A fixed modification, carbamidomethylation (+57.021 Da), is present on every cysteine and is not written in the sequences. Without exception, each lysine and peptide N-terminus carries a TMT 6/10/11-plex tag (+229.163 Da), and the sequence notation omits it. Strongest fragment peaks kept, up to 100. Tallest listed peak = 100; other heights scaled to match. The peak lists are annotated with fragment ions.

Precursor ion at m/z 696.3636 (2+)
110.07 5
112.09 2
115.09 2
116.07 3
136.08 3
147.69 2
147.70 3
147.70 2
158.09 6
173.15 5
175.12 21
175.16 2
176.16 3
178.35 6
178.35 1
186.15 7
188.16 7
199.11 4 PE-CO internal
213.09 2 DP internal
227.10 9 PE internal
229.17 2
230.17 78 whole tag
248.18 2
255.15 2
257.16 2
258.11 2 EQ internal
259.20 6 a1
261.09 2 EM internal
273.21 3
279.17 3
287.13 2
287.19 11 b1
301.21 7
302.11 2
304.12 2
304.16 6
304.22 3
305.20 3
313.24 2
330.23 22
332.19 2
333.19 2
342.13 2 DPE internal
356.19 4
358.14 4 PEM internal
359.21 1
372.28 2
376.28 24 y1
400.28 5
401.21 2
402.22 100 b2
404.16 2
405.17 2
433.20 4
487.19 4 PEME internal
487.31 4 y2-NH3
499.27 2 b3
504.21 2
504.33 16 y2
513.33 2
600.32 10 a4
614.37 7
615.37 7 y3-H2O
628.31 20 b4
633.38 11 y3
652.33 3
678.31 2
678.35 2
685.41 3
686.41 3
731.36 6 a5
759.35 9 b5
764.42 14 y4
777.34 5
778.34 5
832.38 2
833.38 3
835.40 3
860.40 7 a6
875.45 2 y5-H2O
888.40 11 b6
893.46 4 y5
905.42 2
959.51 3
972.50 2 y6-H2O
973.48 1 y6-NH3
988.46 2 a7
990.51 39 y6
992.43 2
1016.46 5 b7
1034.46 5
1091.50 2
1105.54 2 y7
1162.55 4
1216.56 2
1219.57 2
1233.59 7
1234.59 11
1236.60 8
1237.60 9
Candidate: GDPEMEQK
Estimated confidence: confident
Calculated mass: 1390.7168 Da
Error: -3.0 ppm
Explained intensity: 61%
Cleavages seen: 7 of 7
Measured neutral mass: 1390.713 Da

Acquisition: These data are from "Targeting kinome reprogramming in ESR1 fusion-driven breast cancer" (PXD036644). Species in the dataset: Homo sapiens and Mus musculus. Sample details: material: patient-derived xenograft tumor; clinical group: ER-positive breast cancer; fraction: 05. The peptides result from digestion with trypsin. Note that the data were acquired on LTQ Orbitrap with HCD fragmentation.